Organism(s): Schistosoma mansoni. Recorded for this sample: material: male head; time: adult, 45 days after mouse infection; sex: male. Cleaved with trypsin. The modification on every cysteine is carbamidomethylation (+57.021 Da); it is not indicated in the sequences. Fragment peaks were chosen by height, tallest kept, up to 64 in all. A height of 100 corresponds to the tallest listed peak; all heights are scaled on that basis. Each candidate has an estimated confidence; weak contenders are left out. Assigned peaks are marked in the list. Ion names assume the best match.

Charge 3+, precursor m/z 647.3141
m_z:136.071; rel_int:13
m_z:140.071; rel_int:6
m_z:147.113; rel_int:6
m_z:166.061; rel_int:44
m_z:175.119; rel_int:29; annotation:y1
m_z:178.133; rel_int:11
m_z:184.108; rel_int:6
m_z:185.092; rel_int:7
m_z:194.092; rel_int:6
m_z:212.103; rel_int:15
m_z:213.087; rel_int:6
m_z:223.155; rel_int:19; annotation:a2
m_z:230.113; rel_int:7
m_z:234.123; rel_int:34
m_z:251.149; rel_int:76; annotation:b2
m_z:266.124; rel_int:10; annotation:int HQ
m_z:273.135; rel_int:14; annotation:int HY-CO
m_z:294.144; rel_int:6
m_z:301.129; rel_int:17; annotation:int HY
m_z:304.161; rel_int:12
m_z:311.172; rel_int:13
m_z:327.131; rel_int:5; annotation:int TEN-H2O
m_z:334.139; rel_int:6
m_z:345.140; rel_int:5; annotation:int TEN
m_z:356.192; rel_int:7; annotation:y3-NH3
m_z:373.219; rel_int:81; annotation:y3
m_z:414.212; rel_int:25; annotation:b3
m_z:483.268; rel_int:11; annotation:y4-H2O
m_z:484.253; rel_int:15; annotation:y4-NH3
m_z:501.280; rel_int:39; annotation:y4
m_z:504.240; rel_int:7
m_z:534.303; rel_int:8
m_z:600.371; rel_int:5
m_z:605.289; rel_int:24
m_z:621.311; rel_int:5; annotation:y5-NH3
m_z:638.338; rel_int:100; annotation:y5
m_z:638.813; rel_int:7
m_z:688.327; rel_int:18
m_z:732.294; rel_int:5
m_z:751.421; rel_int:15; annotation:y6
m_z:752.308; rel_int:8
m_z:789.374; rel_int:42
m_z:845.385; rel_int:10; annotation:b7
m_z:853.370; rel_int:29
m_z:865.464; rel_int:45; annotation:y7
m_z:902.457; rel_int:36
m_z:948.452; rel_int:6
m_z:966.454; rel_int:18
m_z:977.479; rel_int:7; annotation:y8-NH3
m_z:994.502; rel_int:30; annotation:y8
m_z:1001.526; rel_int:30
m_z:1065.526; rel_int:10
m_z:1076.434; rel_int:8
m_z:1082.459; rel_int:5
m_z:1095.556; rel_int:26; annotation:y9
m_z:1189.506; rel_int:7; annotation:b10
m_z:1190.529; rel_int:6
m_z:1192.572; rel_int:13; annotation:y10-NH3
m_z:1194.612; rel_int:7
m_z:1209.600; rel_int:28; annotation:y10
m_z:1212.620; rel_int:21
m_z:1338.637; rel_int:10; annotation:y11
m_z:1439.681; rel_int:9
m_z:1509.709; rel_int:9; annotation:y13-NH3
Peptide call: IHYSTENTENIHQPTR
Certainty: very high
Runners-up: none
Modifications: none | Calculated monoisotopic mass: 1938.9184 Da | Precursor error: +1.1 ppm | Explained intensity: 56% | Bond coverage: 12 of 15 | Protein's organism: Schistosoma mansoni | Stretches of unproven order: I1-H2, S4-T5, P14-T15